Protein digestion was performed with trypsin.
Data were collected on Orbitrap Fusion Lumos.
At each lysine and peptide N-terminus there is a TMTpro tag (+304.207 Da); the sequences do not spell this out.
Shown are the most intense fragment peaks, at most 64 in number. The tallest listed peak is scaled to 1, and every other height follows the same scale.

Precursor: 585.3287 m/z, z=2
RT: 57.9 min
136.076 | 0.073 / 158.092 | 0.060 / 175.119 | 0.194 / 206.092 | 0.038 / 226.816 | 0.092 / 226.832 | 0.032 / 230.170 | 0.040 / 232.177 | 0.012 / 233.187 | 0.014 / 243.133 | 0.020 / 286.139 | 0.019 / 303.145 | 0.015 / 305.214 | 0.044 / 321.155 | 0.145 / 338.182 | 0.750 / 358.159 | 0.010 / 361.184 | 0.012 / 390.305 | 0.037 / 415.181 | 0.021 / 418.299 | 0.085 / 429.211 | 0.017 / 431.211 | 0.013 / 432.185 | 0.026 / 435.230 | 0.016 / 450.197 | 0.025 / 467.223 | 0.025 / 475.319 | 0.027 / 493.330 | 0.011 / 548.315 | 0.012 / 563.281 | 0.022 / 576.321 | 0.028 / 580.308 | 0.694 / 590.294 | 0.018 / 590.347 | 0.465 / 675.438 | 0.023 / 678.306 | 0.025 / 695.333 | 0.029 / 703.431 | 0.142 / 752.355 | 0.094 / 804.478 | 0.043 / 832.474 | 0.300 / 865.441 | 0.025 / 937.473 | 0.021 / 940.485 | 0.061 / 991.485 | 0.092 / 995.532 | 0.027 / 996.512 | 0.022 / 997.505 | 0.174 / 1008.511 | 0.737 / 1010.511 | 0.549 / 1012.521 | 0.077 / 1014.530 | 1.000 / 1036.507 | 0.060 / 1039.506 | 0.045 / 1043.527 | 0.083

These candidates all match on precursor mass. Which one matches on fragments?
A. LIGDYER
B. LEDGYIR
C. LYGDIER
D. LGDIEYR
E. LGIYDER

D = LGDIEYR. b and y ions matched to peaks: 6 for A, 4 for B, 4 for C, 12 for D and 6 for E.

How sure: firm, 99%
Peak annotations: 136.076 [immonium Y], 158.092 [y1-17], 175.119 [y1], 243.133 [internal IE], 286.139 [internal GDI], 305.214 [whole tag], 321.155 [y2-17], 338.182 [y2], 358.159 [internal DIE], 390.305 [a1], 415.181 [internal GDIE], 418.299 [b1], 450.197 [y3-17], 467.223 [y3], 475.319 [b2], 563.281 [y4-17], 576.321 [precursor-18^2+], 580.308 [y4], 590.347 [b3], 675.438 [a4], 678.306 [y5-17], 695.333 [y5], 703.431 [b4], 752.355 [y6], 804.478 [a5], 832.474 [b5], 995.532 [b6]